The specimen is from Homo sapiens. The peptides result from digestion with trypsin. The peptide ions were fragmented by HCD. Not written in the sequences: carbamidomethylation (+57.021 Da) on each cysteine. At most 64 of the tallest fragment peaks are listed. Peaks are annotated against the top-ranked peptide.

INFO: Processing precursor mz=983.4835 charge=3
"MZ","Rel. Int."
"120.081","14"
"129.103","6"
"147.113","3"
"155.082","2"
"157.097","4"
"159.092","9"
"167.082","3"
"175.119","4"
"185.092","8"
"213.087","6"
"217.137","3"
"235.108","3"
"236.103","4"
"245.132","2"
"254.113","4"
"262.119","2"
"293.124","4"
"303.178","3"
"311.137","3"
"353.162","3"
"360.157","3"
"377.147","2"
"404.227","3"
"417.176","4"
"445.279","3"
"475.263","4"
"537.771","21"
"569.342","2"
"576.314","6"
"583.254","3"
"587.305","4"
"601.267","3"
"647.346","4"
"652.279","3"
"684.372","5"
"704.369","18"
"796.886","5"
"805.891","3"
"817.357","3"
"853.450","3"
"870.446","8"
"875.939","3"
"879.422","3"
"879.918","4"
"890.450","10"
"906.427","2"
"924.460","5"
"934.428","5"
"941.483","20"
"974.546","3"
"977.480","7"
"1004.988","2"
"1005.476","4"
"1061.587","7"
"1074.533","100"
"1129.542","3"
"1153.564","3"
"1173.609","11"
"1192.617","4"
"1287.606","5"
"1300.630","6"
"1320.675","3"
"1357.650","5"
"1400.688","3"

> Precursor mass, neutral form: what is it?
2947.429 Da, which is the difference m/z − 1.00728 multiplied by 3.

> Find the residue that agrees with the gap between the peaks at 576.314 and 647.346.
The gap comes to 71.032. The residue that fits is alanine (A), residue mass 71.037.

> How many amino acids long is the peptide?
28 residues long.

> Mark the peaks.
120.081 imm. F | 155.082 internal GP | 157.097 internal PS-CO | 159.092 imm. W | 167.082 internal PS-H2O | 175.119 y1 | 185.092 internal PS | 213.087 internal PD | 235.108 internal SF | 303.178 y3 | 360.157 internal PDF | 404.227 y4 | 417.176 internal PDFG | 475.263 y5 | 537.771 y11 2+ | 569.342 b5 | 576.314 y6 | 587.305 y12 2+ | 601.267 internal PDFGPS | 647.346 y7 | 684.372 b6 | 704.369 y8 | 805.891 b15-H2O 2+ | 870.446 b7 | 879.422 b16-H2O 2+ | 879.918 b16-NH3 2+ | 890.450 y9 | 924.460 b8-NH3 | 941.483 b8 | 977.480 y10 | 1074.533 y11 | 1153.564 b10 | 1173.609 y12 | 1300.630 b11 | 1320.675 y13 | 1357.650 b12

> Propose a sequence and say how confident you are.
KLQQADWAPDFGPSSFVPSWGATATGAR
Estimated confidence: very strong, 99%

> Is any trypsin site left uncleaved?
1 skipped, after K1.

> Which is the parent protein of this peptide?
Formimidoyltransferase-cyclodeaminase (FTCD, O95954), residues 152 to 179.